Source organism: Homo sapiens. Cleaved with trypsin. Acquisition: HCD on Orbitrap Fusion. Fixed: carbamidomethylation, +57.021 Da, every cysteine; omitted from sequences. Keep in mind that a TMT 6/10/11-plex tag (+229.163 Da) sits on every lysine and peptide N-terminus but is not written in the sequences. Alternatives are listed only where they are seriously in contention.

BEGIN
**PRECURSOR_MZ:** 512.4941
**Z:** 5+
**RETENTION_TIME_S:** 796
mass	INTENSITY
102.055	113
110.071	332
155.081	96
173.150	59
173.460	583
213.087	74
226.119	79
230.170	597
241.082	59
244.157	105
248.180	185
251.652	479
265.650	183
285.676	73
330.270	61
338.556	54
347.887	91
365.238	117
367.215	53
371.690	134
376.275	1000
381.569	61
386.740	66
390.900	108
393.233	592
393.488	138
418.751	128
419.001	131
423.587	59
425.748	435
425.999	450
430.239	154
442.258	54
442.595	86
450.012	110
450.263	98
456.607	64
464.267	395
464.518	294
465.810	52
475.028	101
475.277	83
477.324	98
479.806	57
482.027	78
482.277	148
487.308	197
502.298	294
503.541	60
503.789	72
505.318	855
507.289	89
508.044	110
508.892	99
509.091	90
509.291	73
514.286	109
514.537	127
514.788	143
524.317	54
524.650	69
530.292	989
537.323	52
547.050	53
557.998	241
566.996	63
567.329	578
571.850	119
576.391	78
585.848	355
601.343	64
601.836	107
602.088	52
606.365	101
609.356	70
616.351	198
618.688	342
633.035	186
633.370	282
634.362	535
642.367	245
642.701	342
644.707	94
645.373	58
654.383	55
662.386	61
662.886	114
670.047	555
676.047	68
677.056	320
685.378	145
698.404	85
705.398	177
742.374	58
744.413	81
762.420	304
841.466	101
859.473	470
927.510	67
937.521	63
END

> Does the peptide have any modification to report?
No modification to report.

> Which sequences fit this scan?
{"YHPDKNKEPGAEEK": 0.99}

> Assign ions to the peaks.
102.06 immonium E; 110.07 immonium H; 155.08 PG internal; 213.09 PD internal; 226.12 PGA internal; 230.17 whole tag; 244.16 y2-H2O^2; 265.65 b2^2; 365.24 a1; 367.22 b5^3; 371.69 b4^2; 376.28 y1; 393.23 b1; 430.24 y6^2; 487.31 y2-H2O; 502.30 a2; 505.32 y2; 508.89 prec-H2O^5; 509.09 prec-NH3^5; 509.29 prec-NH3^5 iso1; 524.32 b7^3; 524.65 b7^3 iso1; 530.29 b2; 567.33 b8^3; 606.37 y10^3; 616.35 y3-H2O; 618.69 b10^3; 634.36 y3; 642.37 b11^3; 642.70 b11^3 iso1; 644.71 y11^3; 677.06 y12^3; 685.38 b12^3; 698.40 NKEP internal; 705.40 y4; 742.37 b4; 744.41 y5-H2O; 762.42 y5; 841.47 y6-H2O; 859.47 y6

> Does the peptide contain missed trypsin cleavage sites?
2 altogether: after K5 and K7.

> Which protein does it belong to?
DnaJ homolog subfamily B member 1 (DNAJB1, P25685), residues 31 to 44.

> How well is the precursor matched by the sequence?
A theoretical m/z of 512.4935 puts the error at +1.1 ppm.

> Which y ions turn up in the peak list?
y1, y2, y3, y4, y5, y6, y10, y11 and y12.